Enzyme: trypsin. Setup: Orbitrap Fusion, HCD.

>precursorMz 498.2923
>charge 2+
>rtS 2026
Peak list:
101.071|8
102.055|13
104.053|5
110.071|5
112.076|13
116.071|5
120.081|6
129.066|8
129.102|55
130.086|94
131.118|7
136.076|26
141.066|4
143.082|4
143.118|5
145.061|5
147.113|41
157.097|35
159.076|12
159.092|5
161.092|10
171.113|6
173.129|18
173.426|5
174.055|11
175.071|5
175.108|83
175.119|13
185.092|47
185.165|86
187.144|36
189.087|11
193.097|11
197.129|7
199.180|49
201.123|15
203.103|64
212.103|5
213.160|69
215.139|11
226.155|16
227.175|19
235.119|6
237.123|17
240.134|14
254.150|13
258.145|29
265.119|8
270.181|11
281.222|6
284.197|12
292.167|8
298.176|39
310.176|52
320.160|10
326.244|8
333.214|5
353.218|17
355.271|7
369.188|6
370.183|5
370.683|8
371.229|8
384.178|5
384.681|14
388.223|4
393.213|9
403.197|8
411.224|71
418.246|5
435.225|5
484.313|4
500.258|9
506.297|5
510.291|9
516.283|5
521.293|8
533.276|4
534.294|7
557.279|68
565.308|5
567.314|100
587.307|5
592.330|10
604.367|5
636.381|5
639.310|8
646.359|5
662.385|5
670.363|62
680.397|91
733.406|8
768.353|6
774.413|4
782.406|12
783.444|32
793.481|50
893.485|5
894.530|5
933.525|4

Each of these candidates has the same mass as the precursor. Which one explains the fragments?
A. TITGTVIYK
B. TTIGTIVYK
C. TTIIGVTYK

C, peptide TTIIGVTYK. Counting the matched b and y ions gives 5 for A, 6 for B and 9 for C.

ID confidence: high, 99%
Interpreted peaks: [(147.11, "y1"), (310.18, "y2"), (411.22, "y3"), (510.29, "y4"), (567.31, "y5"), (680.40, "y6"), (793.48, "y7"), (894.53, "y8"), (203.10, "b2"), (129.10, "y1-H2O"), (130.09, "y1-NH3"), (292.17, "y2-H2O"), (393.21, "y3-H2O"), (662.39, "y6-H2O"), (185.09, "b2-H2O"), (298.18, "b3-H2O"), (175.11, "a2"), (143.12, "internal IG-CO"), (157.10, "internal GV"), (171.11, "internal IG"), (173.13, "internal VT-CO"), (187.14, "internal TI-CO"), (197.13, "internal TI-H2O"), (199.18, "internal II-CO"), (201.12, "internal VT"), (215.14, "internal TI"), (227.18, "internal II"), (237.12, "internal TY-CO"), (240.13, "internal GVT-H2O"), (258.15, "internal GVT"), (265.12, "internal TY"), (270.18, "internal IGV"), (284.20, "internal IIG"), (371.23, "internal IGVT"), (136.08, "immonium Y")]